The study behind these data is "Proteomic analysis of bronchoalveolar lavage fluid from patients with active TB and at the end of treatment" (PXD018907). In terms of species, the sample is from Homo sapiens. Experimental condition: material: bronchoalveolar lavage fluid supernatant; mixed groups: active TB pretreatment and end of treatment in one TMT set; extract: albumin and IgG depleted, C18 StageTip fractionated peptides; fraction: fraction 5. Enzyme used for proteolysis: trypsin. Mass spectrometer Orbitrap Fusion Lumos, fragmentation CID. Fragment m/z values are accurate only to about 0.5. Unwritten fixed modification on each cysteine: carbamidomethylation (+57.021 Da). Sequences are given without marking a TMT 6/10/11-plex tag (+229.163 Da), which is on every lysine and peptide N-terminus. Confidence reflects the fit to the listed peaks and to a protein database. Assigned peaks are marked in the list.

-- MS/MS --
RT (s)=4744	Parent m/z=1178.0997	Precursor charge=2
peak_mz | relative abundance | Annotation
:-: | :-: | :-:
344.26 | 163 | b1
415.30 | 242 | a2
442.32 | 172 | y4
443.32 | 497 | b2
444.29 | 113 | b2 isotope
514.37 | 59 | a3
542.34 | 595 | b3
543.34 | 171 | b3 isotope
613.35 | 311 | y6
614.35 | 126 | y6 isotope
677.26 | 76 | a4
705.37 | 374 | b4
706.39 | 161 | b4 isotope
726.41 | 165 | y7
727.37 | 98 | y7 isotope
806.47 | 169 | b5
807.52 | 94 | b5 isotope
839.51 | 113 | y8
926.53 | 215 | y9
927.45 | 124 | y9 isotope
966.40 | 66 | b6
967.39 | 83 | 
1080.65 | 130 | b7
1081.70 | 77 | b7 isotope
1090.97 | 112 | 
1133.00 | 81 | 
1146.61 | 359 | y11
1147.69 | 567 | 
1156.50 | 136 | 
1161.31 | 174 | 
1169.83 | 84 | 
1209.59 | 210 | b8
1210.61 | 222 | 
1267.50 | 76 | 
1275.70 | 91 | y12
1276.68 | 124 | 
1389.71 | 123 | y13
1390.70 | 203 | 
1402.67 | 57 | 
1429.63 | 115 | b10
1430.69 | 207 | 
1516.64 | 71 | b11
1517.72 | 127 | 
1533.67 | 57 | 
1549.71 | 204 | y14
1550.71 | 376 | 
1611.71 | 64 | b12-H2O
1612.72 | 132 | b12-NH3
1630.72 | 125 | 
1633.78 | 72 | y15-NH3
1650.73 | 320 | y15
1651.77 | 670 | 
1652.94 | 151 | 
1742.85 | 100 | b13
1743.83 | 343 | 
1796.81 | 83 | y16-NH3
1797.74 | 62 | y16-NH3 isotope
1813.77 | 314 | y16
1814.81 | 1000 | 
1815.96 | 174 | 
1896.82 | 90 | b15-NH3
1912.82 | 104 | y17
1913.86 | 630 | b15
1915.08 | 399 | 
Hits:
1. NVVYTCNEGYSLIGNPVAR (very high, 99%)
Modified residues: only the fixed ones
Elemental formula: C100[13C]4H164N27[15N]O32S
Explained intensity: 57%
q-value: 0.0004
Precursor neutral mass: 2354.185 Da